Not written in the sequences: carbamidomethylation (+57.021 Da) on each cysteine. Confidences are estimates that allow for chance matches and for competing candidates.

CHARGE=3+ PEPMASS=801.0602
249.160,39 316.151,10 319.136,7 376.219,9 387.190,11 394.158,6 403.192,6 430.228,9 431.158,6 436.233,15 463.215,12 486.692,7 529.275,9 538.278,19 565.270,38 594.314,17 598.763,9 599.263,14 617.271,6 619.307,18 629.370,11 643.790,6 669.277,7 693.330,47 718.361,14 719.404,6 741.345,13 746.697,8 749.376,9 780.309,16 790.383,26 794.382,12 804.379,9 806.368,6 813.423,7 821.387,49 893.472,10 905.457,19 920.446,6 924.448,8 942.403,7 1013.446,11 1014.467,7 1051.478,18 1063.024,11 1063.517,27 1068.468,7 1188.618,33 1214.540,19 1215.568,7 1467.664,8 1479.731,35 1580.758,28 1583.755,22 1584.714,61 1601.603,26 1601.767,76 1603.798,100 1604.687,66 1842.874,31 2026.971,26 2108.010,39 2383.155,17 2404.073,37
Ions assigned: y3 = 436.233; y4 = 565.270; y5 = 693.330; y6 = 821.387; y8 = 1051.478; y9 = 1214.540; y15²⁺ = 920.446; y18²⁺ = 1063.024; b3 = 376.219; b11²⁺ = 594.314; b13 = 1479.731; b14 = 1580.758; y9-H2O²⁺ = 598.763; y9-NH3²⁺ = 599.263; y18-NH3 = 2108.010; a2 = 249.160; int(YET) = 394.158; y18²⁺+i = 1063.517
Best candidate: YLVGETKDPALYETQQEFNR (0.99)
Mods: none; Cleavages seen: 10 of 19; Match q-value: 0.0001

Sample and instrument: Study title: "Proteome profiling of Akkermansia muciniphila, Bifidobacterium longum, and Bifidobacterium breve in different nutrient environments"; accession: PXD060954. The sample was sourced from Akkermansia muciniphila ATCC BAA-835. Recorded for this sample: strain: ATCC BAA-835; treatment: monoculture; medium: BHI base medium; material: cell pellet; time: 24 h. Proteins were digested with trypsin. Spectra from timsTOF Pro.